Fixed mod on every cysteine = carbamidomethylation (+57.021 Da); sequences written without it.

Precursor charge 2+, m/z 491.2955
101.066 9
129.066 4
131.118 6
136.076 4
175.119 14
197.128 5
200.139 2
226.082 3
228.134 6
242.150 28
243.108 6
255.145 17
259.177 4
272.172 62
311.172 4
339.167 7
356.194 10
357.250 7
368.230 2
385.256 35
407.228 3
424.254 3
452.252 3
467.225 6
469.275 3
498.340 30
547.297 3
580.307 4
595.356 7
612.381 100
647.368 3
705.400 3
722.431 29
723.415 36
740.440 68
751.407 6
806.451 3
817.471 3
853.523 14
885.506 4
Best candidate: GALQNIIPR (0.99)
Mods: none; Molecular formula: C43H76N14O12; Precursor error: -0.3 ppm; Bonds covered: 7 of 8; Observed mass: 980.576 Da; Stretches of unproven order: G1-A2
Peak assignments:
612.38  y5
740.44  y6
272.17  y2
723.42  y6-NH3
385.26  y3
498.34  y4
242.15  b3
255.15  y2-NH3
853.52  y7
175.12  y1
356.19  int. LQN
595.36  y5-NH3
467.23  b5-NH3
243.11  int. QN
228.13  int. NI
129.07  b2
580.31  b6-NH3
469.28  int. LQNI
200.14  int. NI-CO
368.23  y3-NH3

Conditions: Sample details: organism: Cuerna striata; material: spermatostyles (pooled from several males); extract: SDS-PAGE gel slice, in-gel tryptic digest; fraction: gel slice 3. Proteins were subjected to digestion with trypsin. The peptides were measured on Orbitrap Fusion Lumos.